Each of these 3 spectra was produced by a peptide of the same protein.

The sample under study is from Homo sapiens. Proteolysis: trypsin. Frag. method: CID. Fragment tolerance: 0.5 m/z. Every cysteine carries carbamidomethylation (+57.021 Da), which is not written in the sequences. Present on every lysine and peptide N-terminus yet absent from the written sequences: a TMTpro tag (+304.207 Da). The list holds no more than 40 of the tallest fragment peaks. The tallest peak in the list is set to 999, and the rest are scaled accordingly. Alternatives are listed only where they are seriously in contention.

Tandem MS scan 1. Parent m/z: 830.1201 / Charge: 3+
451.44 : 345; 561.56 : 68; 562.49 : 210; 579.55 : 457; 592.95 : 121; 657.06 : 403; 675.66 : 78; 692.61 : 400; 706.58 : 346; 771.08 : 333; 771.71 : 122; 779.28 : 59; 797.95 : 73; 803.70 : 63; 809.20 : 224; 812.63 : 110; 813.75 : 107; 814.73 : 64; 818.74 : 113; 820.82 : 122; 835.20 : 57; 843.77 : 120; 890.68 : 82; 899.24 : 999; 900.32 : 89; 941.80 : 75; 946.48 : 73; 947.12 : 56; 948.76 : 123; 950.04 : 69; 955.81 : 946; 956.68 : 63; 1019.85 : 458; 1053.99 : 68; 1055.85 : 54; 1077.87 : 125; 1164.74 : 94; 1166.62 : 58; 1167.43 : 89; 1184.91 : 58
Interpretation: QLEHGWEQVEQQIQK, confident, 99%
What each peak is: 899.24 [b12++] | 955.81 [b13++] | 1019.85 [b14++] | 579.55 [y2] | 657.06 [b8++] | 692.61 [y3] | 706.58 [b9++] | 451.44 [y1] | 771.08 [b10++] | 562.49 [y2-NH3] | 1077.87 [y6] | 948.76 [y5] | 820.82 [y4] | 592.95 [b7++] | 812.63 [b4] | 561.56 [y2-H2O] | 803.70 [y4-NH3] | 1184.91 [b7] | 835.20 [b11++] | 1055.85 [b6]

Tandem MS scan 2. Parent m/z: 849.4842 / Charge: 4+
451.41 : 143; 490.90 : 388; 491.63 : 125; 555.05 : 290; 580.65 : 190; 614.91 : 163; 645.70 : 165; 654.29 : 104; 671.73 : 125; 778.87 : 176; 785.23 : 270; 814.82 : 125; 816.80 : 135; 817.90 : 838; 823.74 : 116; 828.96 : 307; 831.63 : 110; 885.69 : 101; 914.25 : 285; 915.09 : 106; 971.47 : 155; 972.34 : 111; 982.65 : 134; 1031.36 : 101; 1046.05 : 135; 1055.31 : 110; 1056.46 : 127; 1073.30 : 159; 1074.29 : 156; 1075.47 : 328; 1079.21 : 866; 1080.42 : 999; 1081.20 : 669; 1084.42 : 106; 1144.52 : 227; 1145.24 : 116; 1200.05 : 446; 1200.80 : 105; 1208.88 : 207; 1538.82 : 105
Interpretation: KQDQPTFDNSGNILSKEEK, confident, 99%
What each peak is: 490.90 [b3++] | 1075.47 [b14-H2O++ or b14-NH3++] | 555.05 [b4++] | 914.25 [y11++ or b11++] | 785.23 [b8++ or y8++] | 1144.52 [y15++] | 614.91 [y5++] | 971.47 [y12++ or b12++] | 451.41 [y1] | 671.73 [y6++] | 1084.42 [b14++] | 654.29 [b6++] | 885.69 [b10++]

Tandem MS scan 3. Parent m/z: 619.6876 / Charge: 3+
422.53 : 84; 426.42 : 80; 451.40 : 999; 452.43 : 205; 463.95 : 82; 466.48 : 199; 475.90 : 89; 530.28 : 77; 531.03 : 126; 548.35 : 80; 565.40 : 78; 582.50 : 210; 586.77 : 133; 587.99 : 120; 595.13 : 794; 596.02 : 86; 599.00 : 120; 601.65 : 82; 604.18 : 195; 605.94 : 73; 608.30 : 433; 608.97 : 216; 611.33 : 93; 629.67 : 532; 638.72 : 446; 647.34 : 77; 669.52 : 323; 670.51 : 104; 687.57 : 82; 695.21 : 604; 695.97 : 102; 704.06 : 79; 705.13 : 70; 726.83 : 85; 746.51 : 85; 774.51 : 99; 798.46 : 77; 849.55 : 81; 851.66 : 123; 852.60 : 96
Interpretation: QLSLNAQESMK, confident, 99%
What each peak is: 451.40 [y1] | 595.13 [b8++] | 695.21 [b10-H2O++] | 629.67 [b9-H2O++] | 638.72 [b9++] | 669.52 [y3] | 582.50 [y2] | 452.43 [y1 isotope] | 466.48 [b6++] | 670.51 [y3 isotope] | 746.51 [b4] | 463.95 [y5++] | 565.40 [y2-NH3] | 798.46 [y4] | 647.34 [y9-H2O++] | 530.28 [b7++]

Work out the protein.
Nesprin-2 (SYNE2, Q8WXH0).